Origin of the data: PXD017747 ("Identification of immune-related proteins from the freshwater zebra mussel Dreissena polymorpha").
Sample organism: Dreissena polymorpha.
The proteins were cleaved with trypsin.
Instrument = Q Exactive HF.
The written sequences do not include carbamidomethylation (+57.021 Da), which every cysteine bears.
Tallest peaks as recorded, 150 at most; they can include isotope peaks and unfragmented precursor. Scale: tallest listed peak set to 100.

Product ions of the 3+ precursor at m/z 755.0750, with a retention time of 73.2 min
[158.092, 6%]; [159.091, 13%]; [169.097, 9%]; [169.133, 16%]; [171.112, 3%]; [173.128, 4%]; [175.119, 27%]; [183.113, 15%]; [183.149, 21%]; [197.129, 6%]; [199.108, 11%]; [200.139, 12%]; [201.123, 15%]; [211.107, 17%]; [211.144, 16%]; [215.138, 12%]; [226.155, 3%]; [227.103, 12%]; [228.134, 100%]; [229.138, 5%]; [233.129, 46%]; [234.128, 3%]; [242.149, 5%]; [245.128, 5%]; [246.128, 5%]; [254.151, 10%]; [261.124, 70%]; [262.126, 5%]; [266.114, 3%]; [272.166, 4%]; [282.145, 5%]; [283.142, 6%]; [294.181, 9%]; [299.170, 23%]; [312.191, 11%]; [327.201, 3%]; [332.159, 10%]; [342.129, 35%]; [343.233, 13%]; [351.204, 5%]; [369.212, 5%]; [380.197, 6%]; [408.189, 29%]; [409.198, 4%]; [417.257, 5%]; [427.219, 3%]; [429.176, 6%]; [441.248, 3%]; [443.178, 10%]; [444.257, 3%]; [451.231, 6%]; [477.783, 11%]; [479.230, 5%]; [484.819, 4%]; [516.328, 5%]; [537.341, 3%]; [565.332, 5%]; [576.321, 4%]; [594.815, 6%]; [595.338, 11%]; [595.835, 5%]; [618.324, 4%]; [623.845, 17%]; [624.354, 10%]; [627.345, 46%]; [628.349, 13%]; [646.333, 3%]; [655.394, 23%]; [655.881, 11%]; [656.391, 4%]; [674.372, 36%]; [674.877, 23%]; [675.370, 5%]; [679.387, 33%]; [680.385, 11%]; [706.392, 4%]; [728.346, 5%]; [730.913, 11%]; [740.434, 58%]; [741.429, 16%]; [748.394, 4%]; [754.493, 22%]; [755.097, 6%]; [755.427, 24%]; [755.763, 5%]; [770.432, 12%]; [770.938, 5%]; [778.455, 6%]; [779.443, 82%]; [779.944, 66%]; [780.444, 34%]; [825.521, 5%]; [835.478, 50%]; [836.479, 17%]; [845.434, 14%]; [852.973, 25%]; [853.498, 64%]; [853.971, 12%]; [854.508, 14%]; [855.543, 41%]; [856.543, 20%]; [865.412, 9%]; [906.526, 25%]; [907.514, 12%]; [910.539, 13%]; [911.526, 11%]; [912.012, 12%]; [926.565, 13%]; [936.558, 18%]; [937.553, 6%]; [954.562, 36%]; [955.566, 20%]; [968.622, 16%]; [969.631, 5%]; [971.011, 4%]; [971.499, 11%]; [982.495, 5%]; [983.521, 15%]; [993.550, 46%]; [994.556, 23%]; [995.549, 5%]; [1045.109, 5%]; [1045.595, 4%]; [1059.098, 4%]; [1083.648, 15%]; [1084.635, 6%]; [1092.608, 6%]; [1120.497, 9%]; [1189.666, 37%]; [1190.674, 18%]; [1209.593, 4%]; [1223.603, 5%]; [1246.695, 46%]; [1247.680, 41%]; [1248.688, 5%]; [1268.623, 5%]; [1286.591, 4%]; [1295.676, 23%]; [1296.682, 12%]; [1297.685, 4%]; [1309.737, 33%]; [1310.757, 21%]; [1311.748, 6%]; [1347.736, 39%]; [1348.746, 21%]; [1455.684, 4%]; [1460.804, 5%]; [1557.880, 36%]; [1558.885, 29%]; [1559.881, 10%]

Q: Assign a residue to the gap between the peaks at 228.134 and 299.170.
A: Peak-to-peak difference 71.036; matches alanine (A), residue mass 71.037.

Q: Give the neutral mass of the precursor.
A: With 1.00728 as the proton mass, (m/z − 1.00728) × 3 = 2262.203 Da.

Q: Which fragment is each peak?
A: 175.12 y1 +R, 417.26 y3 +NK, 516.33 y4 +V, 679.39 y5 +Y, 778.46 y6 +V, 835.48 y7 +G, 906.53 y8 +A, 993.55 y9 +S, 1092.61 y10 +V, 1189.67 y11 +P, 595.34 y11²⁺, 1246.70 y12 +G, 623.85 y12²⁺, 1347.74 y13 +T, 674.37 y13²⁺, 1460.80 y14 +L, 730.91 y14²⁺, 1557.88 y15 +P, 779.44 y15²⁺, 852.97 y16²⁺ +F, 228.13 b2 +LN, 299.17 b3 +A, 158.09 y1-NH3, 770.43 y15-H2O²⁺, 211.11 b2-NH3, 282.15 b3-NH3, 200.14 a2, 254.15 int(GPV), 283.14 int(NAP), 294.18 int(PLT-H2O), 312.19 int(PLT), 332.16 int(APY), 369.21 int(PLTG), 408.19 int(PYF), 479.23 int(APYF), 565.33 int(PLTGPV), 618.32 int(PYFPL), 229.14 b2+i, 595.84 y11²⁺+i, 674.88 y13²⁺+i, 680.39 y5+i, 770.94 y15-H2O²⁺+i, 779.94 y15²⁺+i, 780.44 y15²⁺+2i, 836.48 y7+i, 994.56 y9+i, 1190.67 y11+i, 1348.75 y13+i, 1558.89 y15+i, 1559.88 y15+2i

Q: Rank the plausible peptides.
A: LNAPYFPLTGPVSAGVYVNKR
Probability correct: 90%

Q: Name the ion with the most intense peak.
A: The signal at m/z 228.134 corresponds to b2, namely the first 2 residues (LN), charge 1+.